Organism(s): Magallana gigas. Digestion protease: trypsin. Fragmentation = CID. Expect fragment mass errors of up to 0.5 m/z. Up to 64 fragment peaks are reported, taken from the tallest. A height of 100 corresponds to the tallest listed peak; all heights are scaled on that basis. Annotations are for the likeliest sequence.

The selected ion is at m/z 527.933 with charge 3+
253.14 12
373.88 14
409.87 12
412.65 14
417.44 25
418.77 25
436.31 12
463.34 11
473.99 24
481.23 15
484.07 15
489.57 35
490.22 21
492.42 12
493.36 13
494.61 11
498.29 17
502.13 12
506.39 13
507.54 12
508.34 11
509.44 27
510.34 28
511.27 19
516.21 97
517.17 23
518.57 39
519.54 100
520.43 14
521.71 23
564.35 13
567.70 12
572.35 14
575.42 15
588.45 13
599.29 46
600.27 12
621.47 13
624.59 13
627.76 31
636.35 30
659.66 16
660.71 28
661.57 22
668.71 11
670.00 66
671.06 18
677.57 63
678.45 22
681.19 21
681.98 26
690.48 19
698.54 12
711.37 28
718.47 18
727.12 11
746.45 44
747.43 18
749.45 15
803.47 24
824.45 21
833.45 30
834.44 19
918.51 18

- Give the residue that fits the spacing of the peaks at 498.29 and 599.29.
  The two peaks differ by 101.00; this matches threonine (T), residue mass 101.05.

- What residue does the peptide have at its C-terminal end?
  That is lysine (K).

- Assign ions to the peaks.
  498.29  y4
599.29  y5 +T
746.45  y6 +F
373.88  y6^2
833.45  y7 +S
417.44  y7^2
473.99  y8^2 +L
588.45  y10^2 +TQ
670.00  y11^2 +Y
636.35  b5
749.45  b6 +L
418.77  b7^2 +S
492.42  b8^2 +F
718.47  b12^2
747.43  y6 iso1
834.44  y7 iso1

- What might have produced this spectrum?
  - DKYTQLSFTDHVK (99%)

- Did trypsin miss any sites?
  Count: 1. Location: after K2.

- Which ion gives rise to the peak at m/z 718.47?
  The peak at m/z 718.47 is b12^2: the first 12 residues (DKYTQLSFTDHV), charge 2+.

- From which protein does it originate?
  RBR-type E3 ubiquitin transferase (CGI_10010960, K1QZS8), residues 227 to 239; it is shared, with other genes numbering 2.